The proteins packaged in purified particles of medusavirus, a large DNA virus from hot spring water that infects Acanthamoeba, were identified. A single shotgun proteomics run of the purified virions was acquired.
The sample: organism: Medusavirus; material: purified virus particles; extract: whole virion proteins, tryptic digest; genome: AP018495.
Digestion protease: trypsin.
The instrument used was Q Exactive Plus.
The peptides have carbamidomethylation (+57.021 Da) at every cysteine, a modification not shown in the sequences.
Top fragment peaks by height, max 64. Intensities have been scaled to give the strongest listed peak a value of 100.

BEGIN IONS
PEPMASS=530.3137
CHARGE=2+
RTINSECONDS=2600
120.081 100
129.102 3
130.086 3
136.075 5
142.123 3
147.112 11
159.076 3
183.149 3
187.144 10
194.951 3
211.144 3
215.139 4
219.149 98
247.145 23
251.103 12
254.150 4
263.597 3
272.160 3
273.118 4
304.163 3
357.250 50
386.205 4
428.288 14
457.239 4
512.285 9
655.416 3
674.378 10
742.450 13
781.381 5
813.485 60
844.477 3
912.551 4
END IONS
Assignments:
m/z 147.11: y1 +K
m/z 357.25: y3 +PI
m/z 428.29: y4 +A
m/z 655.42: y6 +NI
m/z 742.45: y7 +S
m/z 813.49: y8 +A
m/z 912.55: y9 +V
m/z 247.15: b2 +FV
m/z 129.10: y1-H2O
m/z 130.09: y1-NH3
m/z 219.15: a2
m/z 159.08: int(AS)
m/z 183.15: int(PI-CO)
m/z 211.14: int(PI)
m/z 273.12: int(ASN)
m/z 386.21: int(ASNI)
m/z 120.08: F immonium
Top candidate: FVASNIAPIK, probability 0.99
PTMs: none
Elemental formula: C50H82N12O13
Theoretical neutral mass: 1058.6124 Da
Precursor mass error: +0.4 ppm
Explained intensity: 83%
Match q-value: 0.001
Precursor neutral mass: 1058.613 Da
Order taken from the database: N5-I6, P8-I9